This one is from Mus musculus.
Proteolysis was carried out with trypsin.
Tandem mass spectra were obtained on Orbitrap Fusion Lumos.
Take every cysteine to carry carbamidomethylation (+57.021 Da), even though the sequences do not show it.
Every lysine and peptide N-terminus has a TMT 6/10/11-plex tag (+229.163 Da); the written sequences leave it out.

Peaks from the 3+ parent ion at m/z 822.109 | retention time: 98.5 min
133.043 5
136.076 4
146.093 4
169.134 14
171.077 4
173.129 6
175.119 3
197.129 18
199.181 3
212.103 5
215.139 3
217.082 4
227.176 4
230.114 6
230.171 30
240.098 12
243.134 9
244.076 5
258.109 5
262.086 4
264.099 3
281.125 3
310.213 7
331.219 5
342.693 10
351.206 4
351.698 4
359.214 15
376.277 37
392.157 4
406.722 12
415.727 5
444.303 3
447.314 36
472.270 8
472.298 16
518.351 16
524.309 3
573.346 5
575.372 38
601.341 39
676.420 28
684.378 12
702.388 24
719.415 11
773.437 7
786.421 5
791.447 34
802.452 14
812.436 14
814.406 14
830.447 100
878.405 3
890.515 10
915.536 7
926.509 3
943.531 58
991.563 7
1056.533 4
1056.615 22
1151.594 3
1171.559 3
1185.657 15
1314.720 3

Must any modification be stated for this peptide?
The answer is no.

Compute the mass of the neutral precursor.
Take the m/z, subtract 1.00728, multiply what remains by 3, and you get 2463.305 Da.

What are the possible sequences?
{"ELETQLLEQCTVDTGAAK": "99%"}

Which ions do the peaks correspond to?
133.043 → imm. C(cam)
199.181 → internal-LL-CO
212.103 → internal-TQ-H2O
215.139 → internal-LE-CO
217.082 → internal-DT
227.176 → internal-LL
230.114 → internal-TQ
230.171 → tag ion
240.098 → internal-EQ-H2O
243.134 → internal-LE
244.076 → internal-CT-H2O
258.109 → internal-EQ
262.086 → internal-CT
331.219 → a1
359.214 → b1
376.277 → y1
444.303 → a2
447.314 → y2
472.298 → b2
518.351 → y3
573.346 → a3
575.372 → y4
601.341 → b3
676.420 → y5
684.378 → b4-H2O
702.388 → b4
773.437 → y6-H2O
791.447 → y6
802.452 → a5
812.436 → b5-H2O
830.447 → b5
890.515 → y7
915.536 → a6
926.509 → b6-NH3
943.531 → b6
991.563 → y8
1056.615 → b7
1151.594 → y9
1185.657 → b8

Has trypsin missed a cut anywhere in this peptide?
Missed sites: 0.

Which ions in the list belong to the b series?
b1, b2, b3, b4, b5, b6, b7 and b8.

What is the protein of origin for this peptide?
Actin-related protein 10 (Actr10, Q9QZB7), residues 174 to 191.